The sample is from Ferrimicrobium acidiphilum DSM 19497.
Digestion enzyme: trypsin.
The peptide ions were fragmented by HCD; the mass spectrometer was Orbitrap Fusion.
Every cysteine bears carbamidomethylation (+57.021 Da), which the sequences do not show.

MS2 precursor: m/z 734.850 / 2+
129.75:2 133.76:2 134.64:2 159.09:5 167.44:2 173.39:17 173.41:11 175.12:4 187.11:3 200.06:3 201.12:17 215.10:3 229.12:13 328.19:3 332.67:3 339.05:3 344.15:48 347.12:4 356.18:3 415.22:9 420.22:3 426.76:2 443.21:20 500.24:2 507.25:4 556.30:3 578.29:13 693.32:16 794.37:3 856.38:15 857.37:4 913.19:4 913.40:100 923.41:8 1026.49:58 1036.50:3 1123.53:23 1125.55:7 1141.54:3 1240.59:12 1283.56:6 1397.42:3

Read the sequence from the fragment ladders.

Precursor neutral mass is 1467.685 Da (m/z 734.850, charge state 2+).

Starting from water plus a proton (19.018), the y series reads from the C-terminus:
y1 175.12: +156.10 = R
y? 420.22: +245.10 = possibly M + N
y? 507.25: +87.03 = S
y? 578.29: +71.04 = A
y? 693.32: +115.03 = D
y? 856.38: +163.06 = Y
y? 913.40: +57.02 = G
y? 1026.49: +113.09 = L/I
y? 1125.55: +99.06 = V
y? 1240.59: +115.04 = D
The gap from the last y ion to the whole peptide (MH+) is 228.10, which corresponds to possibly D + L/I, or E + V, or M + P, or N + N

b series, read from the N-terminus, beginning at a proton (1.007):
b2 229.12: +228.11 = possibly D + L/I, or E + V, or M + P
b3 344.15: +115.03 = D
b4 443.21: +99.06 = V
b5 556.30: +113.09 = L/I

These singly charged ions give only part of the sequence: (228.11 Da)DVLGYDAS(245.10 Da)R. L stands for leucine or isoleucine, which have the same mass.

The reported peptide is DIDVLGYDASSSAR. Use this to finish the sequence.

228.11 = DI (calculated 228.111)
245.10 = SSA (calculated 245.101)
Calculated mass 1467.684 Da; observed 1467.685 Da.

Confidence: very high
Peak annotations:
| m/z | ion |
|---|---|
| 175.12 | y1 |
| 187.11 | internal-DV-CO |
| 201.12 | a2 |
| 215.10 | internal-DV |
| 229.12 | b2 |
| 328.19 | internal-IDV |
| 344.15 | b3 |
| 415.22 | a4 |
| 420.22 | y4 |
| 443.21 | b4 |
| 507.25 | y5 |
| 556.30 | b5 |
| 578.29 | y6 |
| 693.32 | y7 |
| 856.38 | y8 |
| 913.40 | y9 |
| 1026.49 | y10 |
| 1125.55 | y11 |
| 1240.59 | y12 |